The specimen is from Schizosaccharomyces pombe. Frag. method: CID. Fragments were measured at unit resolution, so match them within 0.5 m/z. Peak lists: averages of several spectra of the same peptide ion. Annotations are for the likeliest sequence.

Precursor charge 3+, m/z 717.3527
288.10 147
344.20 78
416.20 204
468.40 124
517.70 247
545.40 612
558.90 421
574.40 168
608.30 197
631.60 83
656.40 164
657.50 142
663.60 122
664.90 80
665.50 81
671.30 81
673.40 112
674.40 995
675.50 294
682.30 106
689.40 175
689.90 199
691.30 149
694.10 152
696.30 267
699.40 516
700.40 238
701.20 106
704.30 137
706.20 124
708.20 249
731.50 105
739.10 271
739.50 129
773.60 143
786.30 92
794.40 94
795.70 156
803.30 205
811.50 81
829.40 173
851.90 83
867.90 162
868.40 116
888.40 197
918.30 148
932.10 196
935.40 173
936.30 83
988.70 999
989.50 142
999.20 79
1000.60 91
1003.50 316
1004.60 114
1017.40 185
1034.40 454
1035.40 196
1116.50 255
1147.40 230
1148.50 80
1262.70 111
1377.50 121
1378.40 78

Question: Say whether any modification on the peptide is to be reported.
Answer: Yep: oxidation on M6.

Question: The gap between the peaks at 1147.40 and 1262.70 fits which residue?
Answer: Between the peaks lies a gap of 115.30, matching aspartate (D), for which the residue mass is 115.03.

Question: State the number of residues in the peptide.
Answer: A total of 18 residues.

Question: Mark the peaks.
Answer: 288.10 (y2), 416.20 (y3), 517.70 (b9++), 545.40 (y4), 558.90 (y9++), 574.40 (b10++), 608.30 (y10++), 664.90 (y11++), 674.40 (y5), 675.50 (y5 iso1), 689.40 (b12++), 691.30 (b6-NH3), 708.20 (b6), 739.10 (b13++), 773.60 (y6), 794.40 (b14-H2O++ or a7), 795.70 (y13++), 803.30 (b14++), 851.90 (y14++), 867.90 (b15++), 888.40 (y7), 918.30 (b8-NH3), 932.10 (b16++), 935.40 (b8), 936.30 (b8 iso1), 988.70 (b17++), 1003.50 (y8), 1004.60 (y8 iso1), 1034.40 (b9), 1035.40 (b9 iso1), 1116.50 (y9), 1147.40 (b10), 1148.50 (b10 iso1), 1262.70 (b11), 1377.50 (b12), 1378.40 (b12 iso1)

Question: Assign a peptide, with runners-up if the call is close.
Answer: GFDQLM[Oxidation]NLVLDDVEEQLR - 99%

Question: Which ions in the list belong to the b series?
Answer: b6, b8, b9, b10, b11, b12, b13, b14, b15, b16 and b17.

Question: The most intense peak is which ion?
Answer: The signal at m/z 988.70 corresponds to b17++, namely the first 17 residues (GFDQLMNLVLDDVEEQL), charge 2+.